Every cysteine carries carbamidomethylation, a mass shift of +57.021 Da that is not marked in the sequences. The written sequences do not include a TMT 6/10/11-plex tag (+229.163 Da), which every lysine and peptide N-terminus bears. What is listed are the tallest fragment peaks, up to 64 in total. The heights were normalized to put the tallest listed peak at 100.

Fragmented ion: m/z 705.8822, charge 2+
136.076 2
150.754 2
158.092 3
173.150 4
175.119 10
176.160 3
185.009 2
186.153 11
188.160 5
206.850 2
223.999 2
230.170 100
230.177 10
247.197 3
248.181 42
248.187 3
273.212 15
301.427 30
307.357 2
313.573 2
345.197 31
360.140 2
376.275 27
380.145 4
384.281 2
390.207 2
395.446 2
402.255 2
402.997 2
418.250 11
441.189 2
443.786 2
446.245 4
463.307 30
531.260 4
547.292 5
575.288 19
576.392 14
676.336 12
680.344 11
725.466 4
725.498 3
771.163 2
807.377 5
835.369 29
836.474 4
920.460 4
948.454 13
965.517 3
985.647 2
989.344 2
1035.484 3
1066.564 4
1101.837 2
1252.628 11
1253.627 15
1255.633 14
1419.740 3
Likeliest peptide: DTEEMLSK 0.99
Modifications: only the fixed ones | Mass error: +1.5 ppm | Intensity explained: 54% | Bond coverage: 6 of 7 | From protein: Charged multivesicular body protein 4b (Chmp4b, Q9D8B3) | Protein positions: 31-38 | Species: Mus musculus | Precursor neutral mass: 1409.750 Da | Residues the ladder does not order: E4-M5
Fragment matches: whole tag at 230.170 | b1 at 345.197 | y2 at 463.307 | b5 at 835.369 | y1 at 376.275 | b3 at 575.288 | y3 at 576.392 | b6 at 948.454 | a2 at 418.250 | a5 at 807.377 | a3 at 547.292 | b2 at 446.245 | y7 at 1066.564 | a6 at 920.460 | y5 at 836.474 | b7 at 1035.484 | y6 at 965.517 | int. TEE at 360.140

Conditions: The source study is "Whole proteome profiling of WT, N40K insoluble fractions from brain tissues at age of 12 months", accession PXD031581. The sample was obtained from Mus musculus. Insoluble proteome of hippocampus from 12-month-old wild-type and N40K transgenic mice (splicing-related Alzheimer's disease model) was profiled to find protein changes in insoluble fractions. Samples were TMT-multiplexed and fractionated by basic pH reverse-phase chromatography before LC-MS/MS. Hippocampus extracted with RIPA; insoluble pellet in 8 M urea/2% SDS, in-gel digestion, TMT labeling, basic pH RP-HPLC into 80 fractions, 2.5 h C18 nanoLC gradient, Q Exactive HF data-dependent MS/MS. Digestion protease: trypsin. MS instrument: Q Exactive HF | fragmentation: HCD.